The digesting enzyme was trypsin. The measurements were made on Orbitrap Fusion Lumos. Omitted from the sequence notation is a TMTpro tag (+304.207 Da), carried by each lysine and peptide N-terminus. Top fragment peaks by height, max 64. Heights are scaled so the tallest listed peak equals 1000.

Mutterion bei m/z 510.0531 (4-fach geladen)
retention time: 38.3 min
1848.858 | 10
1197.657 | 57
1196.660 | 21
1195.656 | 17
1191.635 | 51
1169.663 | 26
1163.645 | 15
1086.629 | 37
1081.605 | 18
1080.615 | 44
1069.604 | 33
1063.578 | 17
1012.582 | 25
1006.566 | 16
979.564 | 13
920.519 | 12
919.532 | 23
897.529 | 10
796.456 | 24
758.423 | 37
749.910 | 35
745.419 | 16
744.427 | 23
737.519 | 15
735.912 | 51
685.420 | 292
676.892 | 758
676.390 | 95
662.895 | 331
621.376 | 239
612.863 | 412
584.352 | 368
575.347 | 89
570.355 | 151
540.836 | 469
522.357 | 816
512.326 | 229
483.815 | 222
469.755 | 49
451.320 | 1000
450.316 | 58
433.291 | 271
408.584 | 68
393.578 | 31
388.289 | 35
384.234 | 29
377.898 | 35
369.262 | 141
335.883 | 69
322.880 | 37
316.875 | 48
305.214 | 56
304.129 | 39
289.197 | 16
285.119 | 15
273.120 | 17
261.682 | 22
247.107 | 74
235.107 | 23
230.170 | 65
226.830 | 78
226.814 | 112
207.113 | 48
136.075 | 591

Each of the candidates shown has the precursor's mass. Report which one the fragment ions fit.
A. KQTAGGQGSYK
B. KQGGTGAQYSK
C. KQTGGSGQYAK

The answer is C, KQTGGSGQYAK.

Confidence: high, 99%
Fragment assignments: 136.075 (imm Y); 207.113 (int(YA-CO)); 235.107 (int(YA)); 261.682 (y2^2); 273.120 (int(SGQ)); 305.214 (whole tag); 369.262 (b1^2); 433.291 (b2^2); 451.320 (y1); 483.815 (b3^2); 512.326 (b4^2); 522.357 (y2); 540.836 (b5^2); 575.347 (b6-H2O^2); 584.352 (b6^2); 612.863 (b7^2); 676.892 (b8^2); 685.420 (y3); 737.519 (b1); 749.910 (b9-NH3^2); 758.423 (b9^2); 796.456 (y4-NH3)